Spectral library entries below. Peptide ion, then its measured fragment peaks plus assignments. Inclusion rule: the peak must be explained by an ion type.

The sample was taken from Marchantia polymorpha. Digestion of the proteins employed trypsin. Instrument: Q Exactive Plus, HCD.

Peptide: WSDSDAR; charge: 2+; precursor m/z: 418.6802
112.087 56 imm. R-17
158.093 78 y1-17
159.091 913 imm. W
175.119 307 y1
185.056 23 SD-18 internal
203.066 35 SD internal
229.130 62 y2-17
246.156 999 y2
274.118 37 b2
316.634 29 y6-18^2
361.184 53 y3
410.165 154 precursor-17^2
448.214 301 y4
563.242 339 y5
632.261 60 y6-18
650.273 701 y6
Reliability: almost certain, 99%